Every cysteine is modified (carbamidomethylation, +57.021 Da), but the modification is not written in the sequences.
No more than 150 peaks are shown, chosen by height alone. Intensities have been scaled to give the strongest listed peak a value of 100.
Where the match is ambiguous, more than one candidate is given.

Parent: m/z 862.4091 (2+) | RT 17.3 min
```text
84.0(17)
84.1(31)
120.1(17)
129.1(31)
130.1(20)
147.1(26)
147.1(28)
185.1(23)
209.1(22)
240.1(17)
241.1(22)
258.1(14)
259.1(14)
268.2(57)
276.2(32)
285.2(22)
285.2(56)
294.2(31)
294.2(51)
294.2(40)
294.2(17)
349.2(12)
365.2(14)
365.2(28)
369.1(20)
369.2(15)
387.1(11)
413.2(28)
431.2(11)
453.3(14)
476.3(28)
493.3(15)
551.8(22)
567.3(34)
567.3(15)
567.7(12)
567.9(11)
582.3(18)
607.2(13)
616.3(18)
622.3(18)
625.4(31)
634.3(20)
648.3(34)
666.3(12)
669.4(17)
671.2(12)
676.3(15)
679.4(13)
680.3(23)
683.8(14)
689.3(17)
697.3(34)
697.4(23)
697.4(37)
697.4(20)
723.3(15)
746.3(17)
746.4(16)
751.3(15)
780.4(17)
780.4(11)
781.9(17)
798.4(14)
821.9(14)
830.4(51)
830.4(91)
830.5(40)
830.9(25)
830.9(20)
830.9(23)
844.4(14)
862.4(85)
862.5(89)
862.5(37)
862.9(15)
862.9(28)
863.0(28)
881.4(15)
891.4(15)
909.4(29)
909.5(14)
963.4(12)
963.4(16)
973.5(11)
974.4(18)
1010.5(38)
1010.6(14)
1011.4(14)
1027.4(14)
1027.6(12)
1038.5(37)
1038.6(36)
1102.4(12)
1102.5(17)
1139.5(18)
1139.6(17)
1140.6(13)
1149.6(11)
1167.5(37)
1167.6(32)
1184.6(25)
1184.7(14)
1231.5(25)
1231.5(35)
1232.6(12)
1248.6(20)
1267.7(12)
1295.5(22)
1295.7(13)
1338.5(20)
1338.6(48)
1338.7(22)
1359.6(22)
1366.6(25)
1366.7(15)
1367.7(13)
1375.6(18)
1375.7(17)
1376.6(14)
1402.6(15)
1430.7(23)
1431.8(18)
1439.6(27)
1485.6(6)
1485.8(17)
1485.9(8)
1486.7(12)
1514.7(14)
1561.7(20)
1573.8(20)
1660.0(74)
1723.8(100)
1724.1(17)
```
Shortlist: {"KRPAEDM(+15.99)EEEQAFK": "very strong"}
Calculated mass: 1722.7883 Da
Measured neutral mass: 1722.804 Da
Residues the ladder does not order: P3-A4
Fragment annotation: imm(F) at 120.1, y1-H2O at 129.1, y1 at 147.1, b2-NH3 at 268.2, y2-H2O at 276.2, b2 at 285.2, y2 at 294.2, y3 or b3-NH3 at 365.2, b4 at 453.3, y4-NH3 at 476.3, y4 at 493.3, b5 at 582.3, y5 at 622.3, a6 at 669.4, b6-H2O at 679.4, b6-NH3 at 680.3, b6 at 697.4, y6 at 751.3, y13²⁺ at 798.4, b7 at 844.4, b8 at 973.5, y8 at 1027.4, b9 at 1102.5, b10 at 1231.5, b10+i at 1232.6, b11 at 1359.6, b12 at 1430.7, b12+i at 1431.8, y12 at 1439.6

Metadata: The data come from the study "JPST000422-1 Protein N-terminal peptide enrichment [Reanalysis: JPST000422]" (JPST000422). Enzymatic digestion was performed using trypsin. Spectra were acquired on Orbitrap Fusion Lumos. Fragment masses are of low resolution, good to about 0.5 m/z.